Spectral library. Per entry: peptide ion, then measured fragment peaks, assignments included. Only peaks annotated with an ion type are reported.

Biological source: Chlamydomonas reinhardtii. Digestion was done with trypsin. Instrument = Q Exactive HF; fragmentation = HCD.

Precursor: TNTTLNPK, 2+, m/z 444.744
1) [129.102,23] (y1-H2O)
2) [130.086,13] (y1-NH3)
3) [147.113,38] (y1)
4) [188.103,12] (a2)
5) [198.087,9] (b2-H2O)
6) [199.071,16] (b2-NH3)
7) [216.098,51] (b2)
8) [226.155,21] (y2-H2O)
9) [244.166,100] (y2)
10) [299.135,7] (b3-H2O)
11) [317.145,6] (b3)
12) [341.181,12] (y3-NH3)
13) [358.208,27] (y3)
14) [385.213,11] (y7-H2O^2)
15) [385.708,12] (y7-NH3^2)
16) [430.230,5] (internal-NTTL)
17) [454.266,4] (y4-NH3)
18) [471.292,23] (y4)
19) [572.340,26] (y5)
20) [655.372,7] (y6-H2O)
21) [673.388,46] (y6)
22) [770.406,13] (y7-NH3)
23) [787.430,5] (y7)
Estimated probability: 99%

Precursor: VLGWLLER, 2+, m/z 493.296
1) [112.087,2] (imm. R-NH3)
2) [143.118,3] (internal-LG-CO)
3) [158.093,2] (y1-NH3)
4) [159.092,18] (imm. W)
5) [171.113,5] (internal-LG)
6) [175.119,27] (y1)
7) [185.165,87] (a2)
8) [199.180,2] (internal-LL-CO)
9) [213.160,19] (b2)
10) [215.139,4] (internal-LE-CO)
11) [216.113,6] (internal-GW-CO)
12) [227.176,2] (internal-LL)
13) [243.134,2] (internal-LE)
14) [244.108,17] (internal-GW)
15) [270.181,6] (b3)
16) [287.135,4] (y2-NH3)
17) [304.161,5] (y2)
18) [350.196,1] (y5-NH3^2)
19) [357.192,16] (internal-LGW)
20) [400.220,4] (y3-NH3)
21) [417.245,11] (y3)
22) [470.275,2] (internal-LGWL)
23) [513.302,2] (y4-NH3)
24) [530.331,24] (y4)
25) [716.410,9] (y5)
26) [756.401,4] (y6-NH3)
27) [773.430,100] (y6)
28) [886.515,18] (y7)
Estimated probability: 99%